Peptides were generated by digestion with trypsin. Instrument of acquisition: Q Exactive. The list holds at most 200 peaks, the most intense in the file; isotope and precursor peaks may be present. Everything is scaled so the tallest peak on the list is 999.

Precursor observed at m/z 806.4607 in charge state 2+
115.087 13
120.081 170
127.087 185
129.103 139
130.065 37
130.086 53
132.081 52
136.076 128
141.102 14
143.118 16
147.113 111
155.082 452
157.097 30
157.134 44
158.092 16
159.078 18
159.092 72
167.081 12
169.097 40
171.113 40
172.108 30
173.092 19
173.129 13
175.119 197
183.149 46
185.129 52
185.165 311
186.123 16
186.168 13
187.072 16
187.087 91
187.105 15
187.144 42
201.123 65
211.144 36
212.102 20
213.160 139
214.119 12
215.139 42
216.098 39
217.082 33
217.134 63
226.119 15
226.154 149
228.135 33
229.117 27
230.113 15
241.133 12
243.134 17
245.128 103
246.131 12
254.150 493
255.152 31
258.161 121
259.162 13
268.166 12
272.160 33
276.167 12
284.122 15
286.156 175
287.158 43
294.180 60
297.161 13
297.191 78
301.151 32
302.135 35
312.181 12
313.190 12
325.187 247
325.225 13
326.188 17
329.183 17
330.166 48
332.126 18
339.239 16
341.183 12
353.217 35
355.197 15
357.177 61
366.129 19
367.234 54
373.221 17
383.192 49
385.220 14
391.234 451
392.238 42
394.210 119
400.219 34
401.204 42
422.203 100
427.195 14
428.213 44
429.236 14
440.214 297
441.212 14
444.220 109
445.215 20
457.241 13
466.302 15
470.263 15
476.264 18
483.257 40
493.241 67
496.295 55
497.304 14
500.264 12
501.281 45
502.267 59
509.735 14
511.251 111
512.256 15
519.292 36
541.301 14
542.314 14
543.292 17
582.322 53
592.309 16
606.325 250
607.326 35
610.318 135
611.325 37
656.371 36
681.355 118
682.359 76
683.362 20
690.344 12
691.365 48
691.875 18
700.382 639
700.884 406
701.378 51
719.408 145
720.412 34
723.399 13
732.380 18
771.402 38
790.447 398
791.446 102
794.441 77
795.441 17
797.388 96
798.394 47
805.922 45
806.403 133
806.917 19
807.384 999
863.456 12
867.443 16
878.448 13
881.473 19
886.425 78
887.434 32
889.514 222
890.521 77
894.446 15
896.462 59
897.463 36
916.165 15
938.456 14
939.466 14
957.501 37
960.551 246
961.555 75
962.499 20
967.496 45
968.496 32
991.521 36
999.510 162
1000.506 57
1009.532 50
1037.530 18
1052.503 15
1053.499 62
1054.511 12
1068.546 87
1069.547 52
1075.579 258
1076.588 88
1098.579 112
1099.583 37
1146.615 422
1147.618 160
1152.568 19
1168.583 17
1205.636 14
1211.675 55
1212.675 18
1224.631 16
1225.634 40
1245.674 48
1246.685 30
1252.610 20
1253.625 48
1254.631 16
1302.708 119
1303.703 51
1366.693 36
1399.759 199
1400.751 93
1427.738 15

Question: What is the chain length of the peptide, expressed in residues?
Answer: 16 residues in total.

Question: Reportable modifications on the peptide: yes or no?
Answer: No modifications to list.

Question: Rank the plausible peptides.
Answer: VLPGVADAVAISQPFK
ID confidence: very high

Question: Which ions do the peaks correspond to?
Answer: [(147.113, "y1"), (294.180, "y2"), (391.234, "y3"), (519.292, "y4"), (606.325, "y5"), (719.408, "y6"), (790.447, "y7"), (889.514, "y8"), (960.551, "y9"), (1075.579, "y10"), (1146.615, "y11"), (1245.674, "y12"), (1302.708, "y13"), (1399.759, "y14"), (700.382, "y14++"), (213.160, "b2"), (367.234, "b4"), (466.302, "b5"), (723.399, "b8"), (129.103, "y1-H2O"), (130.086, "y1-NH3"), (373.221, "y3-H2O"), (501.281, "y4-H2O"), (502.267, "y4-NH3"), (691.875, "y14-NH3++"), (185.165, "a2"), (339.239, "a4"), (127.087, "PG-CO internal"), (143.118, "VA-CO internal"), (155.082, "PG internal"), (157.097, "GV internal"), (157.134, "AI-CO internal"), (159.078, "AD-CO internal"), (171.113, "VA internal"), (173.129, "IS-CO internal"), (183.149, "LP-CO internal"), (185.129, "AI internal"), (187.072, "AD internal"), (201.123, "IS internal"), (211.144, "LP internal"), (216.098, "SQ internal"), (217.134, "PF-CO internal"), (226.119, "QP internal"), (228.135, "GVA internal"), (245.128, "PF internal"), (254.150, "PGV internal"), (268.166, "LPG internal"), (272.160, "AIS internal"), (325.187, "PGVA internal"), (329.183, "ISQ internal"), (357.177, "VADA internal"), (400.219, "AISQ internal"), (440.214, "PGVAD internal"), (511.251, "PGVADA internal"), (120.081, "immonium F"), (186.168, "a2 iso1"), (246.131, "PF internal iso1"), (255.152, "PGV internal iso1"), (326.188, "PGVA internal iso1"), (392.238, "y3 iso1"), (512.256, "PGVADA internal iso1"), (607.326, "y5 iso1"), (700.884, "y14++ iso1"), (720.412, "y6 iso1"), (791.446, "y7 iso1"), (890.521, "y8 iso1"), (961.555, "y9 iso1"), (1076.588, "y10 iso1"), (1147.618, "y11 iso1"), (1246.685, "y12 iso1"), (1303.703, "y13 iso1"), (1400.751, "y14 iso1")]

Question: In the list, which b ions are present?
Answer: b2, b4, b5 and b8.

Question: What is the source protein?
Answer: Phospho-2-dehydro-3-deoxyheptonate aldolase (aroF, Q1CZH7), residues 55 to 70.

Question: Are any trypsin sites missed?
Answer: Zero missed sites.